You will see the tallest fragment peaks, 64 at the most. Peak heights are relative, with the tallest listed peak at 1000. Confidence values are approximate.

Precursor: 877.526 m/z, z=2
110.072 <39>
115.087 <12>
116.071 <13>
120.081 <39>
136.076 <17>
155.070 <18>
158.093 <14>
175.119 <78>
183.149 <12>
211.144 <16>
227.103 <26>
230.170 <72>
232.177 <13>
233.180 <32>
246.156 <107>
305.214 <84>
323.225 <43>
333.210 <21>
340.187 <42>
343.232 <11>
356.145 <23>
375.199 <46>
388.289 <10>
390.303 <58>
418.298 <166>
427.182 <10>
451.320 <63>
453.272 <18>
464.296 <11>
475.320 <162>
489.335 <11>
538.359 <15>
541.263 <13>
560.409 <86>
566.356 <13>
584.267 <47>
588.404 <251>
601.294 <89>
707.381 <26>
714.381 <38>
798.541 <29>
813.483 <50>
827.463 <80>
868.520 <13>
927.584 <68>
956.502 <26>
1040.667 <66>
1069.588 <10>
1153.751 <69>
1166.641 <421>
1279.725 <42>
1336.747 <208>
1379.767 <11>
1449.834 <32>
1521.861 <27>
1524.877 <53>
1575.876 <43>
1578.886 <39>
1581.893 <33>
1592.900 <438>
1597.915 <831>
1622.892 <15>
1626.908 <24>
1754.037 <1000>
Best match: [+304.2071]-LGLPLELLPEEAR
Posterior probability: 0.99
Formula: C74[13C]7H137N17[15N]2O23
Backbone bonds with an ion: 11 of 12
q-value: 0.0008
Source protein: tRNA-splicing endonuclease subunit Sen34 (TSEN34, A0A9F2R026)
Position in protein: 46-58
Organism: Python bivittatus
Observed mass: 1753.037 Da
Order not shown by the fragments: P9-E10
Explained peaks:
158.093: y(1)-NH3
175.119: y(1)
246.156: y(2)
305.214: cleaved tag
340.187: int. PLE
356.145: int. PEE
375.199: y(3)
390.303: a(1)
418.298: b(1)
427.182: int. PEEA
453.272: int. LPLE
475.320: b(2)
560.409: a(3)
566.356: int. PLELL
584.267: y(5)-NH3
588.404: b(3)
601.294: y(5)
714.381: y(6)
798.541: b(5)
827.463: y(7)
868.520: p-H2O^2
927.584: b(6)
956.502: y(8)
1040.667: b(7)
1069.588: y(9)
1153.751: b(8)
1166.641: y(10)
1279.725: y(11)
1336.747: y(12)
1754.037: p

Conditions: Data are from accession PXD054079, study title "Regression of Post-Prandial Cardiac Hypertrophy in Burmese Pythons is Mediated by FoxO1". The sample was sourced from Python bivittatus. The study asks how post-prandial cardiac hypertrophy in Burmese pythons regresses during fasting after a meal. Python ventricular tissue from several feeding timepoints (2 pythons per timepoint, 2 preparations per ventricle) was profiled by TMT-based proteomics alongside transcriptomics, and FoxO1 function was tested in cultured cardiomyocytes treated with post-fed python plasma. Protease: trypsin. MS instrument: Q Exactive HF-X. Note that fragments of known charge are reported as if singly charged.